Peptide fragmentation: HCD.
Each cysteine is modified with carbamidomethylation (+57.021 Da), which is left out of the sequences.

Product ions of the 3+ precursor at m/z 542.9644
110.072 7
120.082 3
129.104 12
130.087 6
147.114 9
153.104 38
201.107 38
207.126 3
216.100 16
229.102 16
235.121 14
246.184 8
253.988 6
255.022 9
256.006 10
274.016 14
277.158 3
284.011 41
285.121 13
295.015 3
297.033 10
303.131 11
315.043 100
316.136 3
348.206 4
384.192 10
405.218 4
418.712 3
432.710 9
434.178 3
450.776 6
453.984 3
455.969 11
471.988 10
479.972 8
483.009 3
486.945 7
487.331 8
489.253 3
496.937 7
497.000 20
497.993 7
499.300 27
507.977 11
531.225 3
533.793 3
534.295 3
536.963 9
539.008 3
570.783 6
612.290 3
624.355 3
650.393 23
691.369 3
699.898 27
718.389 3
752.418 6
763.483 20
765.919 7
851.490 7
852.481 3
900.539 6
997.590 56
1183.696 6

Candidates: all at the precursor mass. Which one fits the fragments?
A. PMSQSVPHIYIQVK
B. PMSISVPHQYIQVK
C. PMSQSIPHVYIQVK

PMSQSVPHIYIQVK, option A. How many b and y ions does each candidate match? 17 for A, 9 for B and 11 for C.

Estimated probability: 0.99
Assigned peaks: {"immonium H": 110.072, "y1-H2O": 129.104, "y1-NH3": 130.087, "y1": 147.114, "a2": 201.107, "int. PH-CO": 207.126, "int. SQ": 216.100, "b2": 229.102, "int. PH": 235.121, "y2": 246.184, "int. IY": 277.158, "int. SQS-H2O": 285.121, "int. SQS": 303.131, "b3": 316.136, "int. PHI": 348.206, "int. YIQ": 405.218, "b8++": 432.710, "int. MSQS": 434.178, "y7++": 450.776, "y4": 487.331, "b9++": 489.253, "y8++": 499.300, "b5": 531.225, "prec-H2O+++": 536.963, "b10++": 570.783, "b6-H2O": 612.290, "int. PHIYI": 624.355, "y5": 650.393, "y12++": 699.898, "int. PHIYIQ": 752.418, "y6": 763.483, "y7": 900.539, "y8": 997.590, "y10": 1183.696}